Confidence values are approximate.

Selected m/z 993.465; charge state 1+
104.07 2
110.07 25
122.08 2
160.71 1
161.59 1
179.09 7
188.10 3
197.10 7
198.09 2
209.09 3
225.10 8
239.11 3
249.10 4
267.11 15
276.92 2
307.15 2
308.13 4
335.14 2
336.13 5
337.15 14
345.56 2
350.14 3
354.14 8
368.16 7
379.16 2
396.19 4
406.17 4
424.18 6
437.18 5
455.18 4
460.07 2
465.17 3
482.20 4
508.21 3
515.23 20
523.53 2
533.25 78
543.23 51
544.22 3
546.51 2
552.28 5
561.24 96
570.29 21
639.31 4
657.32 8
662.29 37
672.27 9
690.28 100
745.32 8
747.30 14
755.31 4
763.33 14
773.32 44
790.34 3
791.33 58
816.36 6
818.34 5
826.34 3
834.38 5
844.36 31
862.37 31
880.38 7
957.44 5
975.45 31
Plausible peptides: {"(-17.03)-QPQSHETAL": "99%"}
PTMs: cyclisation to pyroglutamate on the N-terminus; Theoretical neutral mass: 992.4563 Da; Bond coverage: 7 of 8; Protein match: Poly [ADP-ribose] polymerase tankyrase-1 (TNKS, O95271); Organism: Homo sapiens; Precursor neutral mass: 992.458 Da
Assigned peaks: [(690.28, "b6"), (561.24, "b5"), (533.25, "a5"), (791.33, "b7"), (543.23, "b5-H2O"), (773.32, "b7-H2O"), (662.29, "a6"), (862.37, "b8"), (975.45, "parent-H2O"), (844.36, "b8-H2O"), (110.07, "imm H"), (570.29, "y5"), (267.11, "int(HE)"), (337.15, "b3"), (763.33, "a7"), (672.27, "b6-H2O"), (354.14, "int(SHE)"), (657.32, "y6"), (225.10, "int(SH)"), (368.16, "int(HET)"), (197.10, "int(SH-CO)"), (424.18, "b4"), (552.28, "y5-H2O"), (336.13, "int(SHE-H2O)"), (639.31, "y6-H2O"), (396.19, "a4"), (406.17, "b4-H2O"), (455.18, "int(SHET)"), (482.20, "int(QSHE)"), (249.10, "int(HE-H2O)"), (350.14, "int(HET-H2O)"), (544.22, "b5-NH3"), (209.09, "b2"), (239.11, "int(HE-CO)")]

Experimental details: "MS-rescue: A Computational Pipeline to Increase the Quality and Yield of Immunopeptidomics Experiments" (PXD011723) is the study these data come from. Sample origin: Homo sapiens. Protease digestion: not performed. Note that the instrument was Orbitrap Fusion Lumos.